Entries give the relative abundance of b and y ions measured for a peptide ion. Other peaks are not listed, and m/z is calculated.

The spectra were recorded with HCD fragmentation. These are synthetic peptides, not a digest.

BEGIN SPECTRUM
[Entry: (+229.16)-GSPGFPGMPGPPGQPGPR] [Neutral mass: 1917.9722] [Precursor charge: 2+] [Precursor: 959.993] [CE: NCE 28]
mz, Relative intensity %, Annotation
374.224, 2, b2
675.366, 4, b5
773.385, 1, y16²⁺
959.506, 9, y10
960.481, 100, b8
1244.620, 3, y13
1545.763, 1, y16
END SPECTRUM

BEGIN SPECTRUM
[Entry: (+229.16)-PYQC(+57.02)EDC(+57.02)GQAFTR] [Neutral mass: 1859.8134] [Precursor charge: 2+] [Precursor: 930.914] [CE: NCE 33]
mz, Relative intensity %, Annotation
175.119, 30, y1
276.167, 8, y2
327.223, 2, b1
423.235, 8, y3
490.286, 30, b2
494.272, 8, y4
618.345, 31, b3
622.331, 3, y5
679.352, 10, y6
778.376, 13, b4
839.383, 100, y7
907.418, 17, b5
954.410, 19, y8
1022.445, 74, b6
1083.452, 8, y9
1182.476, 9, b7
1239.497, 7, b8
1243.483, 16, y10
1367.556, 11, b9
1371.542, 9, y11
1438.593, 9, b10
1534.605, 5, y12
1585.661, 4, b11
1686.709, 5, b12
END SPECTRUM

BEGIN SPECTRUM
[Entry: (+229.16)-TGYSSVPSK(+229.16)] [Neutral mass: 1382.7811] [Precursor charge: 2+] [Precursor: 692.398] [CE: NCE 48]
mz, Relative intensity %, Annotation
331.218, 36, b1
376.276, 53, y1
388.239, 46, b2
463.308, 22, y2
551.303, 38, b3
560.361, 100, y3
638.335, 58, b4
659.429, 5, y4
725.367, 53, b5
824.435, 10, b6
833.493, 4, y6
END SPECTRUM

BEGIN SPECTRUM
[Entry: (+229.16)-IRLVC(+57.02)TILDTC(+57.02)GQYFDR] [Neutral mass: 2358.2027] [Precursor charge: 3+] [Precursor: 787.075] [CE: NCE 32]
mz, Relative intensity %, Annotation
175.119, 62, y1
250.181, 8, b2²⁺
290.146, 5, y2
343.254, 10, b1
356.258, 5, b4²⁺
436.273, 15, b5²⁺
437.214, 10, y3
473.198, 3, y7²⁺
486.797, 51, b6²⁺
543.339, 59, b7²⁺
599.881, 26, b8²⁺
600.278, 15, y4
657.394, 100, b9²⁺
707.918, 13, b10²⁺
711.508, 3, b4
728.336, 5, y5
785.358, 44, y6
816.444, 8, b12²⁺
880.473, 13, b13²⁺
945.388, 31, y7
962.005, 3, b14²⁺
972.586, 21, b6
1046.436, 67, y8
1085.670, 18, b7
1093.053, 10, b16²⁺
1161.463, 64, y9
1198.754, 5, b8
1274.547, 46, y10
1313.781, 15, b9
1387.631, 8, y11
1414.829, 3, b10
1488.679, 5, y12
END SPECTRUM

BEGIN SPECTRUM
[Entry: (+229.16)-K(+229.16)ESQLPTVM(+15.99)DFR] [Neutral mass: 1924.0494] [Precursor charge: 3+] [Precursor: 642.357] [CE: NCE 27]
mz, Relative intensity %, Annotation
175.119, 6, y1
322.187, 100, y2
358.739, 6, b2²⁺
402.255, 6, b3²⁺
441.213, 3, y7²⁺
466.284, 24, b4²⁺
522.826, 41, b5²⁺
621.877, 9, b7²⁺
671.411, 9, b8²⁺
802.442, 41, b10²⁺
881.419, 9, y7
931.561, 3, b4
1044.645, 6, b5
END SPECTRUM

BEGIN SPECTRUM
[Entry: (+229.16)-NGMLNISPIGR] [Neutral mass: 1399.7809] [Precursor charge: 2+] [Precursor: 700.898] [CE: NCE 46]
mz, Relative intensity %, Annotation
175.119, 100, y1
232.140, 16, y2
344.213, 23, b1
345.224, 10, y3
401.235, 31, b2
442.277, 15, y4
529.309, 9, y5
532.275, 51, b3
642.393, 5, y6
645.359, 29, b4
756.436, 7, y7
759.402, 61, b5
869.520, 6, y8
872.486, 5, b6
959.518, 4, b7
1057.582, 6, y10
END SPECTRUM

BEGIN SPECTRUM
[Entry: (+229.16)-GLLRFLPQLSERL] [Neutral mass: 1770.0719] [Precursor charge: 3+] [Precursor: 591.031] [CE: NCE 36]
mz, Relative intensity %, Annotation
132.102, 6, y1
287.192, 4, b1
288.203, 35, y2
335.234, 59, b4²⁺
400.276, 22, b2
408.768, 19, b5²⁺
417.246, 3, y3
421.740, 32, y7²⁺
465.310, 45, b6²⁺
504.278, 23, y4
513.360, 21, b3
513.837, 6, b7²⁺
577.866, 72, b8²⁺
617.362, 26, y5
629.867, 3, y10²⁺
634.408, 37, b9²⁺
677.924, 34, b10²⁺
686.409, 4, y11²⁺
742.445, 60, b11²⁺
742.951, 57, y12²⁺
745.420, 16, y6
842.473, 100, y7
929.613, 3, b6
955.557, 11, y8
1102.625, 16, y9
1154.725, 2, b8
END SPECTRUM

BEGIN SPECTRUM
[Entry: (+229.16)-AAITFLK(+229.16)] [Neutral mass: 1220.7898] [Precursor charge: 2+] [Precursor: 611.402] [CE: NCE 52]
mz, Relative intensity %, Annotation
301.207, 99, b1
372.244, 100, b2
376.276, 26, y1
485.328, 33, b3
489.360, 13, y2
586.376, 18, b4
636.428, 5, y3
733.445, 4, b5
737.476, 4, y4
END SPECTRUM

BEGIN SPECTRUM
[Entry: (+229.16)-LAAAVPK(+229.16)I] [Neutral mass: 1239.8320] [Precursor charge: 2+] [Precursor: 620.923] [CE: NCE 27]
mz, Relative intensity %, Annotation
343.254, 52, b1
414.291, 29, b2
485.328, 26, b3
489.360, 2, y2
555.376, 32, b7²⁺
556.366, 32, b4
586.413, 100, y3
655.434, 79, b5
685.481, 16, y4
756.518, 16, y5
827.555, 15, y6
898.592, 23, y7
END SPECTRUM

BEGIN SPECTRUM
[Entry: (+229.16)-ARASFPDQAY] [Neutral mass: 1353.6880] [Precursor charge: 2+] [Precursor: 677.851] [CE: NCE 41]
mz, Relative intensity %, Annotation
182.081, 20, y1
253.118, 5, y2
301.207, 6, b1
381.727, 6, b5²⁺
430.253, 9, b6²⁺
457.308, 4, b2
487.766, 100, b7²⁺
528.346, 4, b3
551.796, 14, b8²⁺
593.257, 3, y5
615.378, 7, b4
762.446, 10, b5
974.526, 27, b7
1102.584, 2, b8
END SPECTRUM